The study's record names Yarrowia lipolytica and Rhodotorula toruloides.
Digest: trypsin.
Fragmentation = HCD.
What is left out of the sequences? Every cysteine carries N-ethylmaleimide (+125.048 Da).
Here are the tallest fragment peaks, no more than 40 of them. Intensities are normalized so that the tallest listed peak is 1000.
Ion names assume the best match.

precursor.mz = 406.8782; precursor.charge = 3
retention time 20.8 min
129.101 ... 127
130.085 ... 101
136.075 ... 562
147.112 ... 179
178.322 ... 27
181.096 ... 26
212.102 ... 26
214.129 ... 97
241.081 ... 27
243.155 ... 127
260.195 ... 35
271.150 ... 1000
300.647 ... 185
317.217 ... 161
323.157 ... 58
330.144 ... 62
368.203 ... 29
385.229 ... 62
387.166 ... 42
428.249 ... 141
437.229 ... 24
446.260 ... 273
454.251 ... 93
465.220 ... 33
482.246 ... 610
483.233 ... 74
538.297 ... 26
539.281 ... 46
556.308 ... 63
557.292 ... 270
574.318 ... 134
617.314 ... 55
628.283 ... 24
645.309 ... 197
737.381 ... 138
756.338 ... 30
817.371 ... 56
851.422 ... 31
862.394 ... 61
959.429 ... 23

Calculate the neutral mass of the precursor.
Take the m/z, subtract 1.00728, multiply what remains by 3, and you get 1217.613 Da.

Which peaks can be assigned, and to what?
129.10 [y1-H2O], 130.09 [y1-NH3], 136.08 [imm Y], 147.11 [y1], 212.10 [internal-PN], 214.13 [b2], 243.16 [a3], 260.20 [y2], 271.15 [b3], 317.22 [y3], 323.16 [b6++], 368.20 [b4], 428.25 [y4-H2O], 446.26 [y4], 454.25 [a5], 465.22 [b5-NH3], 482.25 [b5], 556.31 [y5-H2O], 557.29 [y5-NH3], 574.32 [y5], 617.31 [a6], 628.28 [b6-NH3], 645.31 [b6], 737.38 [y6], 756.34 [b7-NH3], 851.42 [y7], 959.43 [b9]

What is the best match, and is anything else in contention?
RGGPNYQEGLK
Conf.: high, 99%

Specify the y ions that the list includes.
y1, y2, y3, y4, y5, y6 and y7.